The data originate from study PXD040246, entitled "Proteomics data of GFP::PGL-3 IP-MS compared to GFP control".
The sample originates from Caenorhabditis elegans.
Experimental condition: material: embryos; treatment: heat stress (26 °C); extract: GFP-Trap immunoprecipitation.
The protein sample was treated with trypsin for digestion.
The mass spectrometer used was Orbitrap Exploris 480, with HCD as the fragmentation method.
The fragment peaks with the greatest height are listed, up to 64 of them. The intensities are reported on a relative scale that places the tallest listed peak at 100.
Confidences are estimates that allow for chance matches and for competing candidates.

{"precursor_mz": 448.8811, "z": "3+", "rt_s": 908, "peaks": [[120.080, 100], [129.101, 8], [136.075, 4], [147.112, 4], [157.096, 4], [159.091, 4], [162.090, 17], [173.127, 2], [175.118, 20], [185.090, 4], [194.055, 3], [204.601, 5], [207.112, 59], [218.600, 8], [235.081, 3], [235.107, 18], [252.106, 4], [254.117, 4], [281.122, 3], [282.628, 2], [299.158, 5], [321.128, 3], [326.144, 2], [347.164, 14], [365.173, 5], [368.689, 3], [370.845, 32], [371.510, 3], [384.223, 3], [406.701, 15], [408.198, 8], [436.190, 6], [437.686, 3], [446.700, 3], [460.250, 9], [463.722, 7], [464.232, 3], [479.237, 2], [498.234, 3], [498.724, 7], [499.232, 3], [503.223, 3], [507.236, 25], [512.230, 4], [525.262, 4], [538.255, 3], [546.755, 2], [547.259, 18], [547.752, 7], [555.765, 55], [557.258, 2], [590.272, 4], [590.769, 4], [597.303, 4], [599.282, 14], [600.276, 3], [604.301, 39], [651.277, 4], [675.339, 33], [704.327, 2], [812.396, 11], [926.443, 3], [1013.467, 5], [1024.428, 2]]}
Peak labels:
120.080 → imm(F)
157.096 → internal-SP-CO
175.118 → y1
185.090 → internal-SP
207.112 → a2
235.107 → b2
252.106 → internal-NH
347.164 → y3
370.845 → y11^3+
406.701 → y8^2+
436.190 → internal-PSNH
460.250 → y4
463.722 → y9^2+
498.234 → y10-H2O^2+
498.724 → y10-NH3^2+
507.236 → y10^2+
546.755 → y11-H2O^2+
555.765 → y11^2+
590.272 → y12-H2O^2+
590.769 → y12-NH3^2+
599.282 → y12^2+
604.301 → y6
675.339 → y7
812.396 → y8
926.443 → y9
1013.467 → y10
Hits: {"FSPSNHAGSIGDR": "99%"}
Molecular formula: C56H85N19O20
Share of listed intensity explained: 75%
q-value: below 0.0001
Organism: Caenorhabditis elegans
Observed mass: 1343.621 Da
Order not shown by the fragments: G8-S9, G11-D12